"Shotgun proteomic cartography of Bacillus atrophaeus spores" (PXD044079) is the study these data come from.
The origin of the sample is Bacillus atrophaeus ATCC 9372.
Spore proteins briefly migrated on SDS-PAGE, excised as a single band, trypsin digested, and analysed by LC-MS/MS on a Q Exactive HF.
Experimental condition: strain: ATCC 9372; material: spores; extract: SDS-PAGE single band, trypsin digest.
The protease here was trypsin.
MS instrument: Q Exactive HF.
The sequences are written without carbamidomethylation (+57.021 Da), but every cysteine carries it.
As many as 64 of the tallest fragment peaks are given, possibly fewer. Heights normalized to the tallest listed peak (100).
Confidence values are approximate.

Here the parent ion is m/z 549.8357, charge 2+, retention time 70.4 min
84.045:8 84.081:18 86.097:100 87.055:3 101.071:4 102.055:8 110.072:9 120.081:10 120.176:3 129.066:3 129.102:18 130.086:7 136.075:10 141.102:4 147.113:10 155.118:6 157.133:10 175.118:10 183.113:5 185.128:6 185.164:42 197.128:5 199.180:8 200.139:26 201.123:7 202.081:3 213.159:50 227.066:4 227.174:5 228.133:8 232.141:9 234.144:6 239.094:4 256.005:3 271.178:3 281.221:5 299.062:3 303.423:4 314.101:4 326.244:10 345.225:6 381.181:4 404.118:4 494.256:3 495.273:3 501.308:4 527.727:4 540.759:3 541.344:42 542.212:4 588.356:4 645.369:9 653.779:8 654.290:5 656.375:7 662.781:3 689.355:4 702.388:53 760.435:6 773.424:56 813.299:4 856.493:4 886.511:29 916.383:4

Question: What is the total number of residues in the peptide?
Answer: 12 residues long.

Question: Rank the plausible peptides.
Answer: VLIAGGSGVIGR
Conf.: 99%
Next best: none close

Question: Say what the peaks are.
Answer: y1 at 175.12, y2 at 232.14, y3 at 345.23, y5 at 501.31, y7 at 645.37, y8 at 702.39, y9 at 773.42, y10 at 886.51, b2 at 213.16, b3 at 326.24, a2 at 185.16, internal AG-CO at 101.07, internal AG at 129.07, internal IA-CO at 157.13, internal IA at 185.13, internal LI-CO at 199.18, internal GGS at 202.08, internal LI at 227.17, Imm-L/I at 86.10

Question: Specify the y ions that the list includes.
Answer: y1, y2, y3, y5, y7, y8, y9 and y10.

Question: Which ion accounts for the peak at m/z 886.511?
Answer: m/z 886.511 is labelled y10, which refers to the last 10 residues (IAGGSGVIGR), charge 1+.

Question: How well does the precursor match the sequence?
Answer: We calculate m/z 549.8351, so the error is +1.0 ppm.